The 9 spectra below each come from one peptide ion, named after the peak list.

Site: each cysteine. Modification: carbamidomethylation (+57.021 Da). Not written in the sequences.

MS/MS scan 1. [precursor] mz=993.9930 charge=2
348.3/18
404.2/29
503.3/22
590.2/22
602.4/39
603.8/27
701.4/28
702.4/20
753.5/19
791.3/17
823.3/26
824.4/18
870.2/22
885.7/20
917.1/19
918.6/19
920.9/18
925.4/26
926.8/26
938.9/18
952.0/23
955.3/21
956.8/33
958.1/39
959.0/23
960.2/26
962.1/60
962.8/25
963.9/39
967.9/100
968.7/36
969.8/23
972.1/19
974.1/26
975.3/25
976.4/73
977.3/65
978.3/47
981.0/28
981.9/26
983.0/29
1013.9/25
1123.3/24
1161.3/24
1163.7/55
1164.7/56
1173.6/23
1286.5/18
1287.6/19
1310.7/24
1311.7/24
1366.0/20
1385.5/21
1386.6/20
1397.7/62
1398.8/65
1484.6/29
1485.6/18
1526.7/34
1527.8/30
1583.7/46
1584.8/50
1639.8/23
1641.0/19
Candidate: M(+15.99)AELESM(+15.99)GLEYVVVSIGK [99%]
Assigned peaks:
404.2 y4
503.3 y5
590.2 b5
602.4 y6
701.4 y7
976.4 b9-H2O
1163.7 y11
1286.5 b11
1310.7 y12
1311.7 y12 isotope
1385.5 b12
1386.6 b12 isotope
1397.7 y13
1398.8 y13 isotope
1484.6 b13
1485.6 b13 isotope
1526.7 y14
1527.8 y14 isotope
1583.7 b14
1584.8 b14 isotope
1639.8 y15

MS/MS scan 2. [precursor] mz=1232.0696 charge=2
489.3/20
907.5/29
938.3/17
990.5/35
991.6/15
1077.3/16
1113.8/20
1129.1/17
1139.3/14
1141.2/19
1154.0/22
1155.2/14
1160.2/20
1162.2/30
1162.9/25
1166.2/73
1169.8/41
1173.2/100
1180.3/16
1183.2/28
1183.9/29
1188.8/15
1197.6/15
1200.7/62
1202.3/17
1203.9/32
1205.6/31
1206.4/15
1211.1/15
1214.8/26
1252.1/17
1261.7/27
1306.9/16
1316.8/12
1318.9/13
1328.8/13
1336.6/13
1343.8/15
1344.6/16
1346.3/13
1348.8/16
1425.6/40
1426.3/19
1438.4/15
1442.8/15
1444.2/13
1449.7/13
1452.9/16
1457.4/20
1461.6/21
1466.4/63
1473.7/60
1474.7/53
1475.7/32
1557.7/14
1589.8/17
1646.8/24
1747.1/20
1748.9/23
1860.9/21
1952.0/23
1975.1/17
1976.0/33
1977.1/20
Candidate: ADGFVVQTGDPDGPAEGFVDPSTGK [90%]
Assigned peaks:
489.3 y5
907.5 y9
938.3 y19^2+
990.5 b10
991.6 b10 isotope
1139.3 y23^2+
1261.7 y13
1473.7 y15
1474.7 y15 isotope
1975.1 b20

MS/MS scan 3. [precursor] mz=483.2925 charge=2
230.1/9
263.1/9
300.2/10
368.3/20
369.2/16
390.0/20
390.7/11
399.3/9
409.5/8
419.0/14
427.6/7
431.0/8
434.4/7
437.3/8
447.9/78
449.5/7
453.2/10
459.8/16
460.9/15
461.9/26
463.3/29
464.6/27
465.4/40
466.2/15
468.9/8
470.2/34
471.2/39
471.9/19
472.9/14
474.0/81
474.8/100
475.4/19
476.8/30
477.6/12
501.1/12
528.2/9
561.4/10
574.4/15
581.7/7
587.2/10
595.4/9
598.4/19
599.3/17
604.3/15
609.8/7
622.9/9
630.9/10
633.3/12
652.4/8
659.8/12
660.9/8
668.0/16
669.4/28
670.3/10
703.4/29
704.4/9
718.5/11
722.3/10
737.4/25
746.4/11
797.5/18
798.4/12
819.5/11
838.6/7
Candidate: APQAPQLIK [99%]
Assigned peaks:
399.3 y7^2+
447.9 y8^2+
465.4 b5
474.8 precursor-H2O^2+
598.4 y5
652.4 y6-NH3
669.4 y6
670.3 y6 isotope
797.5 y7
798.4 y7 isotope
819.5 b8

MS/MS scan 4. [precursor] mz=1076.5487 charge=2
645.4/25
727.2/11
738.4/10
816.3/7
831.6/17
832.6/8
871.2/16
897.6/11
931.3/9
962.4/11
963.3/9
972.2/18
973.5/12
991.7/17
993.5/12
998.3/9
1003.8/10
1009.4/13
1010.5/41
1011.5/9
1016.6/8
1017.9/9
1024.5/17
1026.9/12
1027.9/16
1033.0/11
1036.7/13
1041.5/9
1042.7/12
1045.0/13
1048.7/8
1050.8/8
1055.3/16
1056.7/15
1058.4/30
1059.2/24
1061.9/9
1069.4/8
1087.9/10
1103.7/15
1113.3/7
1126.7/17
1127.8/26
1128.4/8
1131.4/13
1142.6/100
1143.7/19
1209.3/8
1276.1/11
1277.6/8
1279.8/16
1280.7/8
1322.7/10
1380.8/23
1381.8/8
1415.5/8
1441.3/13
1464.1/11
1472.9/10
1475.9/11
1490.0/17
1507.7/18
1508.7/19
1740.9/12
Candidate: VAIQMNDTHPTLSVPELMR [90%]
Assigned peaks:
645.4 y5
831.6 y7
832.6 y7 isotope
871.2 y15^2+
991.7 y17^2+
993.5 b9-NH3
1010.5 b9
1011.5 b9 isotope
1142.6 y10
1143.7 y10 isotope
1279.8 y11
1280.7 y11 isotope
1380.8 y12
1381.8 y12 isotope
1507.7 b14
1508.7 b14 isotope
1740.9 y15

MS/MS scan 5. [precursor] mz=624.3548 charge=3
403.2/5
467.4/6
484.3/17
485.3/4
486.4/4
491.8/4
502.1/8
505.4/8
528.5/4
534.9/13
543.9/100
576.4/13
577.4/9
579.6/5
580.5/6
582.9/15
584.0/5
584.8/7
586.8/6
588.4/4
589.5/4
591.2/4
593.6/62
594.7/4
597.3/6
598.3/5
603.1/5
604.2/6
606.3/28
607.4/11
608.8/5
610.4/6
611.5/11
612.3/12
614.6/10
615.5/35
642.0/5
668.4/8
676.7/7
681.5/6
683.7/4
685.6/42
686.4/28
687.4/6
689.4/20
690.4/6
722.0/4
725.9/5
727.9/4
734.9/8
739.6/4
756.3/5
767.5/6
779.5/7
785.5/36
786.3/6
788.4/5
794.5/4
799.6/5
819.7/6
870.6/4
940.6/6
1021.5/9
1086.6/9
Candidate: SDVTVLAVPNSVLASIASK [99%]
Assigned peaks:
403.2 b4
484.3 b5-H2O
485.3 b5-H2O isotope
502.1 b5
505.4 y5
534.9 y11-H2O^2+
543.9 y11^2+
576.4 y6
582.9 b12-H2O^2+
593.6 y12^2+
597.3 b6-H2O
615.5 b6
668.4 b7-H2O
685.6 y14^2+
689.4 y7
690.4 y7 isotope
734.9 y15^2+
767.5 b8-H2O
785.5 b8 or y16^2+
788.4 y8
1086.6 y11

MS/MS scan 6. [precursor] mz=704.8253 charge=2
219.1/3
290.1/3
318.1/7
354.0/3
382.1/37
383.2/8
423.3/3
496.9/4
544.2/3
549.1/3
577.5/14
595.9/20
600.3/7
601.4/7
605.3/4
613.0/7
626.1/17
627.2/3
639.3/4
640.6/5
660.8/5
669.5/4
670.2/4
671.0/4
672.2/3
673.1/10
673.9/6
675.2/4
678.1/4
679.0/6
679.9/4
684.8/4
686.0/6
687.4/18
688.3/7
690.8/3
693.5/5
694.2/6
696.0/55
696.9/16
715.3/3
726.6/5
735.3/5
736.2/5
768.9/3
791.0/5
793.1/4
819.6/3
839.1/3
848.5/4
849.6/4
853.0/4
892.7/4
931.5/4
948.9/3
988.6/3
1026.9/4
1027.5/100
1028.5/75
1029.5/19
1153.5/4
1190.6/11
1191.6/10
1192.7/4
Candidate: M(+15.99)AYPSQYELYK [90%]
Assigned peaks:
219.1 b2
354.0 a3
382.1 b3
383.2 b3 isotope
423.3 y3
595.9 y9^2+
694.2 b6
696.0 precursor-H2O^2+
715.3 y5
1027.5 y8
1028.5 y8 isotope
1190.6 y9
1191.6 y9 isotope

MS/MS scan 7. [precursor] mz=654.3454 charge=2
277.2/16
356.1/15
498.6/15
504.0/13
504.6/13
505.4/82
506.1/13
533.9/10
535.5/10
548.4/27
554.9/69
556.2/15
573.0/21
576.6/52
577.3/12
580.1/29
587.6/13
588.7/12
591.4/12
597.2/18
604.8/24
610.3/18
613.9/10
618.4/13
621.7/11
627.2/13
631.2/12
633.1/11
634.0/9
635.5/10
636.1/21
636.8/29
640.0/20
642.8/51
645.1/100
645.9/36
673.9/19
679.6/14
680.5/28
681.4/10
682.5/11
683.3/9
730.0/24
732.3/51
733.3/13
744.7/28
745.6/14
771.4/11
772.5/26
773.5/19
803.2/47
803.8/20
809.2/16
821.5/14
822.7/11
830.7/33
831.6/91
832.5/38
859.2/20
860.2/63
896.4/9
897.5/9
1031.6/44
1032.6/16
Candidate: FESLVSDLIER [90%]
Assigned peaks:
277.2 b2
732.3 y6
733.3 y6 isotope
831.6 y7
832.5 y7 isotope
1031.6 y9
1032.6 y9 isotope

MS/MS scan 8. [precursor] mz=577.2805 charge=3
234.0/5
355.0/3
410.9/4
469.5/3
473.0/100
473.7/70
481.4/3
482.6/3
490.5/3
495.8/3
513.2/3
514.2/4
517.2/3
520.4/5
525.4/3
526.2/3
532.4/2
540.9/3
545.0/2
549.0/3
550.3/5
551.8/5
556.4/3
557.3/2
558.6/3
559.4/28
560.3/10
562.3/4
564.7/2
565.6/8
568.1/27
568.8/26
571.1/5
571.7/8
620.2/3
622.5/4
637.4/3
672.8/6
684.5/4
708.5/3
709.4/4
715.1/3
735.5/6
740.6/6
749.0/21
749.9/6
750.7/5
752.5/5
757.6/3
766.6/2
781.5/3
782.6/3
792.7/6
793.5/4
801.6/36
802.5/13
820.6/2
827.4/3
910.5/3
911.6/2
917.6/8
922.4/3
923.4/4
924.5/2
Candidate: KGEATFFEAEKEESK [99%]
Assigned peaks:
234.0 y2
473.0 y12^3+
749.0 b13^2+
801.6 y14^2+

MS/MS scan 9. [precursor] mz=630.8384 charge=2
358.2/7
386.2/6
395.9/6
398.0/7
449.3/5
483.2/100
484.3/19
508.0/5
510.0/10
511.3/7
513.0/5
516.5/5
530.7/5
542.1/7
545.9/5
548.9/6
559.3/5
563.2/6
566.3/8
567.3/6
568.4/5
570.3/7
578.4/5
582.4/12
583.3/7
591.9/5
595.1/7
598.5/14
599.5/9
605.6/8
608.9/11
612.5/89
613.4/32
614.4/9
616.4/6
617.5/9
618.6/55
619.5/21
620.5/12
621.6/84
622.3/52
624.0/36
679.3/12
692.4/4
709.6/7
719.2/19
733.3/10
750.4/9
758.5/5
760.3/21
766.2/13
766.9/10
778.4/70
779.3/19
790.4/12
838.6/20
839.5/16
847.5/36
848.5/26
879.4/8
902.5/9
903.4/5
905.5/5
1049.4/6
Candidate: EILDAHVPPGGR [99%]
Assigned peaks:
386.2 y4
395.9 y8^2+
483.2 y5
484.3 y5 isotope
510.0 y10^2+
566.3 y11^2+
582.4 y6
621.6 precursor-H2O^2+
679.3 b6
719.2 y7
760.3 b7-H2O
778.4 b7
779.3 b7 isotope
790.4 y8
905.5 y9

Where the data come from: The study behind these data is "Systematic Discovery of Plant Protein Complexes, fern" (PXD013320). In terms of species, the sample is from Ceratopteris richardii. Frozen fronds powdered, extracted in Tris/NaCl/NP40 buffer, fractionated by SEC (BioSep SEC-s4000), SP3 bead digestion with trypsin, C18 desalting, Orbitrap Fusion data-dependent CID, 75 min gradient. The proteins underwent trypsin digestion. The mass spectrometer used for acquisition was Orbitrap Fusion. Fragment m/z values are accurate only to about 0.5.